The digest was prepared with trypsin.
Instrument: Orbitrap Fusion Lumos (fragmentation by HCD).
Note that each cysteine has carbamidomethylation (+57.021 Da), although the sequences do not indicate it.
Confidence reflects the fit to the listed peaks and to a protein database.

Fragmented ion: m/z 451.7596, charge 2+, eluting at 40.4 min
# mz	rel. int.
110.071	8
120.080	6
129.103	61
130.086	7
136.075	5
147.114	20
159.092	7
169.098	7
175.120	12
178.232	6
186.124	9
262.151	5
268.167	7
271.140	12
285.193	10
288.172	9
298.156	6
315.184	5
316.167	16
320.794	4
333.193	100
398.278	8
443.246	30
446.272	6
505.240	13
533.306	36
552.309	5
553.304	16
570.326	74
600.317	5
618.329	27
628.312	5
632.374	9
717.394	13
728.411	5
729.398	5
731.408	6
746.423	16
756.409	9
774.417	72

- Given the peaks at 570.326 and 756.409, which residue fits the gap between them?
  The spacing of 186.083 matches tryptophan (W), whose residue mass is 186.079.

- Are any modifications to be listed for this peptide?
  None.

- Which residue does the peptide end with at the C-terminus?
  Lysine (K)

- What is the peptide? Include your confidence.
  KGVIGDWK
Conf.: near certain, 99%

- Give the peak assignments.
  129.103 y1-H2O+; 130.086 y1-NH3+; 147.114 y1+; 159.092 W immonium; 169.098 b2-NH3+; 186.124 b2+; 268.167 b3-NH3+; 285.193 b3+; 315.184 y2-H2O+; 316.167 y2-NH3+; 333.193 y2+; 398.278 b4+; 443.246 parent-NH3++; 505.240 y4+; 553.304 b6-NH3+; 570.326 b6+; 600.317 y5-H2O+; 618.329 y5+; 717.394 y6+; 728.411 a7+; 756.409 b7+; 774.417 y7+

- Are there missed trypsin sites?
  Missed cleavage count: 1; located after K1.

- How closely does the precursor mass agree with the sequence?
  Against the calculated m/z of 451.7584, the error is +2.8 ppm.

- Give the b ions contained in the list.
  b2, b3, b4, b6 and b7.